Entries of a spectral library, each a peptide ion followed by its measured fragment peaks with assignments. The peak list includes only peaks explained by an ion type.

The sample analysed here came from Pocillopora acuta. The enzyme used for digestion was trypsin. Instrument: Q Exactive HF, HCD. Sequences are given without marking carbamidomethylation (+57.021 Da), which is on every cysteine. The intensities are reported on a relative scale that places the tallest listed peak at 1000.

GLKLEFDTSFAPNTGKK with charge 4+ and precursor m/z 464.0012
ion at 129.102, 1000 <y1-H2O>
ion at 130.086, 224 <y1-NH3>
ion at 141.102, 86 <b3-H2O²⁺>
ion at 143.118, 434 <a2>
ion at 147.113, 341 <y1>
ion at 171.113, 100 <b2>
ion at 313.683, 93 <y6-H2O²⁺>
ion at 322.690, 413 <y6²⁺>
ion at 358.209, 214 <y7²⁺>
ion at 412.294, 125 <b4>
ion at 431.742, 93 <y8²⁺>
ion at 433.279, 138 <y4>
ion at 475.261, 91 <y9²⁺>
ion at 498.265, 115 <int PNTGK>
ion at 525.786, 94 <y10²⁺>
ion at 541.335, 265 <b5>
ion at 547.322, 156 <y5>
ion at 644.374, 932 <y6>
ion at 715.411, 447 <y7>
ion at 803.421, 150 <b7>
ion at 862.473, 134 <y8>
Confidence in the match: confident, 99%

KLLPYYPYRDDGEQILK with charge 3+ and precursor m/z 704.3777
ion at 147.113, 267 <y1>
ion at 224.176, 89 <b2-H2O>
ion at 225.159, 107 <b2-NH3>
ion at 242.186, 112 <b2>
ion at 260.197, 259 <y2>
ion at 337.259, 184 <b3-H2O>
ion at 355.270, 232 <b3>
ion at 424.187, 115 <int PYY>
ion at 667.341, 126 <y11²⁺>
ion at 748.866, 93 <y12²⁺>
ion at 830.406, 104 <y13²⁺>
ion at 869.922, 173 <b14²⁺>
ion at 878.930, 1000 <y14²⁺>
ion at 935.478, 350 <y15²⁺>
ion at 992.011, 112 <y16²⁺>
ion at 992.511, 163 <y16²⁺ iso1>
ion at 1333.680, 118 <y11>
Confidence in the match: confident, 99%